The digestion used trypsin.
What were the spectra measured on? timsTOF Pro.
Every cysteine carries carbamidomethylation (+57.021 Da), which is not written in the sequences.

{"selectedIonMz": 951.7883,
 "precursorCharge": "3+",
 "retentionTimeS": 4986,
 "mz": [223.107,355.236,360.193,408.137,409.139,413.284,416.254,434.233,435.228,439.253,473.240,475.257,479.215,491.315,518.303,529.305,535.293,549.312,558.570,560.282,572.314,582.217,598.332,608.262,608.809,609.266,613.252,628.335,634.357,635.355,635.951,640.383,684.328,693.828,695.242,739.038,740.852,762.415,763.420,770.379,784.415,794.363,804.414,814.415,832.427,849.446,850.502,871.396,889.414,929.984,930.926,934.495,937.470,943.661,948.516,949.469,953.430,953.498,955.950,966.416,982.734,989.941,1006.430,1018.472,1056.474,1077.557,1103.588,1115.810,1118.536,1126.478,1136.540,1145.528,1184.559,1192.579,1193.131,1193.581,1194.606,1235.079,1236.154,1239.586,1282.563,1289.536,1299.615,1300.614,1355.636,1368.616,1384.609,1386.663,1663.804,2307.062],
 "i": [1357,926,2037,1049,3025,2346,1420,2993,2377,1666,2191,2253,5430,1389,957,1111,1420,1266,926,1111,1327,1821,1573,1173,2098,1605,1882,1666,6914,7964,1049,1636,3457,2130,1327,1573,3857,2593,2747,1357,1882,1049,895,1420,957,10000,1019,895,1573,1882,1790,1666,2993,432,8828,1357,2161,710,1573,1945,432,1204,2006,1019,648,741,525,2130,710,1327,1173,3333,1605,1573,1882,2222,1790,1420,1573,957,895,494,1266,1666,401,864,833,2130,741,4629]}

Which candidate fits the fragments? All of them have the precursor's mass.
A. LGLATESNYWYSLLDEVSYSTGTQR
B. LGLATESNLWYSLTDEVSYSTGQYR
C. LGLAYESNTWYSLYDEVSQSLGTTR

C

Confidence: 99%
Interpreted peaks:
434.233 → y4
634.357 → y6
762.415 → y7
849.446 → y8
948.516 → y9
1077.557 → y10
1192.579 → y11
1355.636 → y12
355.236 → b4
518.303 → b5
949.469 → b9
2307.062 → b20
360.193 → y3-17
832.427 → y8-17
1368.616 → b12-17
479.215 → internal SLYD
1193.581 → y11 isotope